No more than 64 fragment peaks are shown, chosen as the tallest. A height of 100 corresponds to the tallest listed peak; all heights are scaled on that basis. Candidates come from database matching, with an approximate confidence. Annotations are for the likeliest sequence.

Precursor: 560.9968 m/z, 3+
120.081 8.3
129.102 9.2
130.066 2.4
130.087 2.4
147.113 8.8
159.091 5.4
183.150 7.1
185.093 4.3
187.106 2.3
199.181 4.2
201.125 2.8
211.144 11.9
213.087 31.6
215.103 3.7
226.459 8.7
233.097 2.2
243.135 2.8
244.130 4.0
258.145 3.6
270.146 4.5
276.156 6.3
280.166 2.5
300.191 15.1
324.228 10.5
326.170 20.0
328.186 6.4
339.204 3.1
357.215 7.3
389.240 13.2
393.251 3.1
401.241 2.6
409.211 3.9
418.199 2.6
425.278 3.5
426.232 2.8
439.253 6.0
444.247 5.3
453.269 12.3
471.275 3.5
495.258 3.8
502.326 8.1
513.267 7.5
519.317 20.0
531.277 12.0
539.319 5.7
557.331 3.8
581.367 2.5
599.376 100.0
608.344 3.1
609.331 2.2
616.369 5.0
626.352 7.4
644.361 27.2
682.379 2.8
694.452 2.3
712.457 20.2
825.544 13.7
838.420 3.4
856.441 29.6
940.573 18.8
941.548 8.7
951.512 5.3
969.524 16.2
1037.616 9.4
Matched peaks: y1 (147.11), y2 (276.16), y3 (389.24), y4 (502.33), y5 (599.38), y5++ (300.19), y6 (712.46), y7 (825.54), y8 (940.57), y9 (1037.62), y9++ (519.32), b2 (244.13), b3 (357.22), b4 (444.25), b5 (531.28), b6 (644.36), b8 (856.44), b9 (969.52), y1-H2O (129.10), y1-NH3 (130.09), y2-H2O (258.15), y2-NH3++ (130.07), y5-H2O (581.37), y6-H2O (694.45), b3-H2O (339.20), b4-H2O (426.23), b5-H2O (513.27), b6-H2O (626.35), b9-H2O (951.51), a6 (616.37), int(LP-CO) (183.15), int(PD-CO) (185.09), int(IS) (201.13), int(LP) (211.14), int(PD) (213.09), int(LE) (243.14), int(LLP) (324.23), int(LPD) (326.17), int(ISSL) (401.24), int(LPDL) (439.25), int(PLLE) (453.27)
Rank 1: DKISSLPDLLPLLEK (secure)
PTMs: none; Precursor error: -1.4 ppm; Explained intensity: 84%; Neutral mass: 1679.969 Da

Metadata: Conditions of this sample: organism: Mycobacterium smegmatis; material: cell lysate immunoprecipitate; treatment: anti-FLAG pull-down; time: 12 h growth. Digestion protease: trypsin. Spectra from orbitrap, fragmentation method HCD.